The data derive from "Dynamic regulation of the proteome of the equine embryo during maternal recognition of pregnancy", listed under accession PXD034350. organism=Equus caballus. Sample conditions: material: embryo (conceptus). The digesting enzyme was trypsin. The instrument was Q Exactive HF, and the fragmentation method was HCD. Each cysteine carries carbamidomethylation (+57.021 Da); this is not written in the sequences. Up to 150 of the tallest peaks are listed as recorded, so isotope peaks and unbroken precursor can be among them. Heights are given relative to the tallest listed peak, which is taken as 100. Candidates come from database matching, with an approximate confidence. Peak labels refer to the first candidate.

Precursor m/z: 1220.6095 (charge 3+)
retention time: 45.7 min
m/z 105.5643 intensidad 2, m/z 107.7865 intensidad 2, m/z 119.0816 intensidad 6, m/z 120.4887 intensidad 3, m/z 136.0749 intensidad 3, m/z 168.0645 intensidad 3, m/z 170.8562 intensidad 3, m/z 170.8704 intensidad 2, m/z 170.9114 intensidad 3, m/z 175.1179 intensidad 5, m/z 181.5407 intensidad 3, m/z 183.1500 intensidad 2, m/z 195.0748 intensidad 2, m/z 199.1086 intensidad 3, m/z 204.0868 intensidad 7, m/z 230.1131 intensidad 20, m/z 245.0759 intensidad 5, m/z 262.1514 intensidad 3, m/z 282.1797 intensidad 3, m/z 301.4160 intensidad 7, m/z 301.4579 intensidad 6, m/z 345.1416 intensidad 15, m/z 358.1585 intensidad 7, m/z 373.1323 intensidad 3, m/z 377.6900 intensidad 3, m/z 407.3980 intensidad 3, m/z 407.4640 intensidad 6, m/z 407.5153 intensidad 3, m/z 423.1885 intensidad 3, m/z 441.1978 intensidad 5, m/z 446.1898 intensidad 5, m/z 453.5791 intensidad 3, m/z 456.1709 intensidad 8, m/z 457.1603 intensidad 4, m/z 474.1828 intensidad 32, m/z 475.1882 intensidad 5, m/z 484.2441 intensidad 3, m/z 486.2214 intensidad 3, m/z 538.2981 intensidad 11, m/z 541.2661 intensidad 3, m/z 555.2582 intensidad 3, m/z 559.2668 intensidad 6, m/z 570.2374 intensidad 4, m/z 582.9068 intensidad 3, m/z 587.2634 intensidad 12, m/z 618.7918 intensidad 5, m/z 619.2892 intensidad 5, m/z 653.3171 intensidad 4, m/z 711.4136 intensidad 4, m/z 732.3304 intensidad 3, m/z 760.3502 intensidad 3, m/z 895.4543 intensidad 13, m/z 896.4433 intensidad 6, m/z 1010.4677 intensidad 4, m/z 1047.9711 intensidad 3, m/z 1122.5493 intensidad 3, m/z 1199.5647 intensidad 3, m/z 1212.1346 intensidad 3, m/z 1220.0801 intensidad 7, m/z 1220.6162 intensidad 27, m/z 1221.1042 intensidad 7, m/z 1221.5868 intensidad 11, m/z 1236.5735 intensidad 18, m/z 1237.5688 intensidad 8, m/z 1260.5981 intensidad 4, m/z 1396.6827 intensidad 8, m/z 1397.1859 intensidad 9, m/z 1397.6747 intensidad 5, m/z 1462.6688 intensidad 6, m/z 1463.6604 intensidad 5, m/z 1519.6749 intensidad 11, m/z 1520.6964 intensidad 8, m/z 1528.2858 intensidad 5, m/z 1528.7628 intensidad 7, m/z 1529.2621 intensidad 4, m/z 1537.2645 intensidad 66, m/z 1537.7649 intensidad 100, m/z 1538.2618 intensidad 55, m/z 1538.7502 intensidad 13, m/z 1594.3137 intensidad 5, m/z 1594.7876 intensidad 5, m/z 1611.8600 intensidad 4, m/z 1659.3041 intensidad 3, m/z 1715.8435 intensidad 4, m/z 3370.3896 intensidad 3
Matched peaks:
136.0749	imm Y
175.1179	y1
230.1131	b2
245.0759	internal DE
262.1514	y2
282.1797	internal IPA
345.1416	b3
358.1585	internal DEI
373.1323	internal QDE
446.1898	a4
456.1709	b4-H2O
457.1603	b4-NH3
474.1828	b4
475.1882	b4 isotope
486.2214	internal QDEI
538.2981	y4
570.2374	b5-NH3
587.2634	b5
618.7918	y10²⁺
619.2892	y10²⁺ isotope
653.3171	y5
760.3502	y13²⁺
895.4543	y7
1010.4677	y8
1236.5735	y10
1237.5688	y10 isotope
1396.6827	y25²⁺
1397.1859	y25²⁺ isotope
1462.6688	y12
1463.6604	y12 isotope
1519.6749	y13
1528.2858	y28-H2O²⁺
1528.7628	y28-NH3²⁺
1529.2621	y28-NH3²⁺ isotope
1537.2645	y28²⁺
1537.7649	y28²⁺ isotope
1538.2618	y28²⁺ 2nd isotope
1538.7502	y28²⁺ 3rd isotope
1715.8435	y31²⁺
Best match: TQDEIPALSVSRPQTGLSFLGPEPEDLEDLYSR
Match probability: 0.90
Mods: none
Precursor mass error: +1.8 ppm
Bond coverage: 14 of 32
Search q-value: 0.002
From protein: Proteasome 26S subunit, ATPase 4 (PSMC4, A0A3Q2HMJ0)
Order not fixed by the main ion series: T1-Q2, P6-L8, S9-L20, P22-E23, P24-E25, L27-E28, L30-Y31